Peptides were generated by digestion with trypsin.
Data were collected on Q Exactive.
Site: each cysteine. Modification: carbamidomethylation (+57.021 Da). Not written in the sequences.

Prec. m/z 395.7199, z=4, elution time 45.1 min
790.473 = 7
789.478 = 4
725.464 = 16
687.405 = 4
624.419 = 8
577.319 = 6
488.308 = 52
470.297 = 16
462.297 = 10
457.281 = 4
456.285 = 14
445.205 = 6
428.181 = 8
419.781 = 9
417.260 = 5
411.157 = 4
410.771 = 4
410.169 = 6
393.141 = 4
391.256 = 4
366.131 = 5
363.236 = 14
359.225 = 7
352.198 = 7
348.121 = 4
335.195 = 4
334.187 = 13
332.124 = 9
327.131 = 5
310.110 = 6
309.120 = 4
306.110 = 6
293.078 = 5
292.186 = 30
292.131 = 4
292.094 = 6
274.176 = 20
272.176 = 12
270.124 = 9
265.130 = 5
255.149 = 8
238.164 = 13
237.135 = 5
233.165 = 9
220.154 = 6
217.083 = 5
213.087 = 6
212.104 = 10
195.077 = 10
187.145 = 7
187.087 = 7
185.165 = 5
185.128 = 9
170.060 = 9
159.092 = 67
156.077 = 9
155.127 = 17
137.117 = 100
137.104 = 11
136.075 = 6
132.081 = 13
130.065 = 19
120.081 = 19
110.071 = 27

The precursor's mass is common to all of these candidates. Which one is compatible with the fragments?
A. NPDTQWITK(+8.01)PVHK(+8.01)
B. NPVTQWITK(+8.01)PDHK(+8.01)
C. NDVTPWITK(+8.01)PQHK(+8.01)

Which one? A, NPDTQWITK(+8.01)PVHK(+8.01). b and y ions matched to peaks: 11 for A, 3 for B and 2 for C.

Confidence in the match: almost certain, 99%
Fragment assignments: {"H immonium": 110.071, "y1-H2O": 137.117, "y1": 155.127, "W immonium": 159.092, "b2-NH3": 195.077, "b2": 212.104, "y2-H2O": 274.176, "y2": 292.186, "b3-H2O": 309.120, "b3": 327.131, "internal PVH": 334.187, "y6 2+": 363.236, "y3": 391.256, "b4-H2O": 410.169, "y7-H2O 2+": 410.771, "b4-NH3": 411.157, "y7 2+": 419.781, "b4": 428.181, "y4-H2O": 470.297, "y4": 488.308, "y5": 624.419, "y6": 725.464}